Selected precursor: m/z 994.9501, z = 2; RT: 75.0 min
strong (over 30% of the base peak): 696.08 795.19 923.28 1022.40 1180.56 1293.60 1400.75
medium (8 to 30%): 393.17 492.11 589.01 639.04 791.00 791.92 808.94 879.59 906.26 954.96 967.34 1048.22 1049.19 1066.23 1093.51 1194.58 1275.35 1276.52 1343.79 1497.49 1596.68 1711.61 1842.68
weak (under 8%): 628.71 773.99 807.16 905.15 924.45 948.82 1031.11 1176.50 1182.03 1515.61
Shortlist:
1. TEENDGYSAVQVGFVDMK (prob. 99%)
Observed mass: 1987.886 Da; Stretches of unproven order: T1-N4
Peak annotations:
mz,ion
696.08,y_6
923.28,y_8
1180.56,y_11
1022.40,y_9
795.19,y_7
1293.60,b_12
1400.75,y_13
1066.23,b_10
1093.51,y_10
906.26,y_8-NH3
1194.58,b_11
1048.22,b_10-H2O
1275.35,b_12-H2O
791.92,b_7-NH3
1596.68,b_15
1276.52,b_12-H2O iso1
791.00,b_7-H2O
1497.49,b_14
967.34,b_9
492.11,y_4
1711.61,b_16
589.01,b_5
639.04,y_5
808.94,b_7
1343.79,y_12
1842.68,b_17
393.17,y_3
1515.61,y_14
905.15,y_8-H2O
924.45,y_8 iso1
1176.50,b_11-H2O

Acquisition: The enzyme used for digestion was trypsin. MS2 spectra: CID, acquired on Orbitrap Fusion Lumos. Fragment m/z values are accurate only to about 0.5.